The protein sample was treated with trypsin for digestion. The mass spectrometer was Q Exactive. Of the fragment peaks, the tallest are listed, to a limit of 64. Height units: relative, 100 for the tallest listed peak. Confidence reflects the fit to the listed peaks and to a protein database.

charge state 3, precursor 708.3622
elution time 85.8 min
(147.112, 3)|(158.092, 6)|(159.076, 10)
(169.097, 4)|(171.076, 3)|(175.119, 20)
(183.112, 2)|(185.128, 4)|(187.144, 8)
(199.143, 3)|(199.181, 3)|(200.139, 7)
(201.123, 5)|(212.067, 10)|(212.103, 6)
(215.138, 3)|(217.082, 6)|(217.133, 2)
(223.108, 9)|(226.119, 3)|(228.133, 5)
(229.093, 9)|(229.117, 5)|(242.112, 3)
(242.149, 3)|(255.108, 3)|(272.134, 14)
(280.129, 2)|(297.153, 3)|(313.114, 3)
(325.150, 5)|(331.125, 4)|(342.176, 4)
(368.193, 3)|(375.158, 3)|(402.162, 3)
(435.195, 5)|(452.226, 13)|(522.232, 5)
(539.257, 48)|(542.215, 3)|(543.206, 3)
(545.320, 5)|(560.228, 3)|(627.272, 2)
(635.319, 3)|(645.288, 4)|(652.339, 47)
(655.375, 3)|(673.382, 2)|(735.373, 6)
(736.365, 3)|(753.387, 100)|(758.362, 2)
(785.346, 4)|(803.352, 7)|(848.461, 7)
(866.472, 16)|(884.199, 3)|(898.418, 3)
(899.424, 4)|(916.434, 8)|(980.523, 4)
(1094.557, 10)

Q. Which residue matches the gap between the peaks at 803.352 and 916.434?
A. Observed difference: 113.082. Matching residue: leucine or isoleucine (L/I). Residue mass: 113.084.

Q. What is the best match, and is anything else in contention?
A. SATDNAKDLINNLTLSYNR
Estimated confidence: 99%

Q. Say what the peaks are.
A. 158.092 (y1-NH3); 159.076 (b2); 175.119 (y1); 183.112 (int(LS-H2O)); 187.144 (int(LT-CO)); 200.139 (int(AK)); 201.123 (int(LS)); 215.138 (int(LT)); 217.082 (int(TD)); 228.133 (int(IN)); 229.093 (int(NN)); 229.117 (int(DL)); 242.112 (b3-H2O); 272.134 (y2-NH3); 313.114 (int(TDN-H2O)); 331.125 (int(TDN)); 342.176 (int(INN)); 368.193 (y6-H2O^2+); 402.162 (int(ATDN)); 435.195 (y3-NH3); 452.226 (y3); 522.232 (y4-NH3); 539.257 (y4); 542.215 (b6-H2O); 543.206 (b6-NH3); 560.228 (b6); 635.319 (y5-NH3); 652.339 (y5); 735.373 (y6-H2O); 736.365 (b14^2+); 753.387 (y6); 785.346 (b8-H2O); 803.352 (b8); 848.461 (y7-H2O); 866.472 (y7); 898.418 (b9-H2O); 916.434 (b9); 980.523 (y8); 1094.557 (y9)

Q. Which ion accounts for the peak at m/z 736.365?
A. It is b14^2+ at m/z 736.365: the first 14 residues (SATDNAKDLINNLT), charge 2+.